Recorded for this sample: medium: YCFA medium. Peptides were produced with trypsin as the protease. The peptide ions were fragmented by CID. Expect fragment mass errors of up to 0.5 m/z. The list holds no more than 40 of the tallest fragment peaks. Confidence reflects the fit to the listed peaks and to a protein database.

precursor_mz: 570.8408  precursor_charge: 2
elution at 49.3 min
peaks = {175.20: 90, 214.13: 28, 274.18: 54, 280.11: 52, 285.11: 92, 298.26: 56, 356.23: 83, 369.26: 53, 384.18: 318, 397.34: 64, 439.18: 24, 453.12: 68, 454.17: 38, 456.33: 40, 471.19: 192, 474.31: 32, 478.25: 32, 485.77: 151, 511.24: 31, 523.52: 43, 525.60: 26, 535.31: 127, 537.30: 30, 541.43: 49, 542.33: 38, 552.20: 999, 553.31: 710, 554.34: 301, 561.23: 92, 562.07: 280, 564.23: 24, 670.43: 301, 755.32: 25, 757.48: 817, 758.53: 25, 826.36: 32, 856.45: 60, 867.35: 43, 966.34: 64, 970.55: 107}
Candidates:
1. AVNVSVPSLVR - 0.99
Modified residues: none | Calculated monoisotopic mass: 1139.6663 Da | Error: +0.7 ppm | Share of listed intensity explained: 68% | Cleavages seen: 8 of 10 | Order taken from the database: V6-P7, S8-L9
Fragment ions:
- 175.20: y1+
- 274.18: y2+
- 285.11: b3+
- 356.23: a4+
- 369.26: y3-H2O+
- 384.18: b4+
- 456.33: y4-H2O+
- 471.19: b5+
- 474.31: y4+
- 485.77: y9++
- 535.31: y10++
- 552.20: b6-H2O+
- 562.07: parent-H2O++
- 670.43: y6+
- 757.48: y7+
- 758.53: y7+ 13C
- 856.45: y8+
- 867.35: b9+
- 970.55: y9+